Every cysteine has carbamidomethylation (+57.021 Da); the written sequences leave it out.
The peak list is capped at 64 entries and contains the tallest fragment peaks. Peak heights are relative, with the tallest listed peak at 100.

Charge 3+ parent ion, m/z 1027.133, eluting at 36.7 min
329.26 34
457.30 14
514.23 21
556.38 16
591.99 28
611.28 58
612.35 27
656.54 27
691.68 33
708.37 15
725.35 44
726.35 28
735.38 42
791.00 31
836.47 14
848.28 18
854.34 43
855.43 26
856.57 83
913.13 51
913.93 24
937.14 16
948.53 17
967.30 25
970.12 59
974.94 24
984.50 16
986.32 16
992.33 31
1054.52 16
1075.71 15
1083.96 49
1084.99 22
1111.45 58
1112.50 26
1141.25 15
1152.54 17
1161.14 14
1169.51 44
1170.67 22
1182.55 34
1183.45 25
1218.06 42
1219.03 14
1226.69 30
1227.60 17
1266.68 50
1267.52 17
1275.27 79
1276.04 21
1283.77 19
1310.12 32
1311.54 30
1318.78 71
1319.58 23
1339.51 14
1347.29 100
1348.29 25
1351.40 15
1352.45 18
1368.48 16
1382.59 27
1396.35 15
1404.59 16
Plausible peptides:
1. AGGSNGSNN(-17.03)GNNNNLNQSAEAGSIENPGKPGR | unlikely, 25%
2. AGGSNGSNNGNN(-17.03)NNLNQSAEAGSIENPGKPGR | unlikely, 10%
3. AGGSNGSNNGNNN(-17.03)NLNQSAEAGSIENPGKPGR | unlikely, 10%
4. AGGSNGSN(-17.03)NGNNNNLNQSAEAGSIENPGKPGR | unlikely, 10%
These differ only in where the modification sits.
Neutral mass: 3078.377 Da
Peak assignments (best match): 329.26 is y3; 457.30 is y4; 514.23 is y5; 556.38 is y11++; 591.99 is y12++; 611.28 is y6; 612.35 is y6 13C; 656.54 is y13++; 708.37 is y7-NH3; 725.35 is y7; 735.38 is y15++; 854.34 is y8; 855.43 is y8 13C; 856.57 is y17++; 913.13 is y18++; 967.30 is y9; 970.12 is y19++; 1054.52 is y10; 1083.96 is y21++; 1111.45 is y11; 1112.50 is y11 13C; 1141.25 is b13 or y22++; 1169.51 is y23++; 1182.55 is y12; 1183.45 is y12 13C; 1218.06 is y24++; 1275.27 is y25++; 1283.77 is b27++; 1311.54 is y13; 1318.78 is y26++; 1347.29 is y27++; 1351.40 is b15-NH3; 1368.48 is b15; 1382.59 is y14; 1404.59 is y28++

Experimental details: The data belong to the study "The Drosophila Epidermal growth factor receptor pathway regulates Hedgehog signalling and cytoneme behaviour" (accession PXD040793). Origin (species): Drosophila melanogaster. Experimental condition: material: whole larvae; genotype: act-Gal4, Gal80ts > UAS-Ihog-RFP; treatment: RFP-Trap pull-down of Ihog-RFP; time: 18 h transgene expression; extract: RFP-Trap immunoprecipitate. The protein sample was treated with trypsin for digestion. Setup: LTQ Orbitrap Velos, CID. Expect fragment mass errors of up to 0.5 m/z.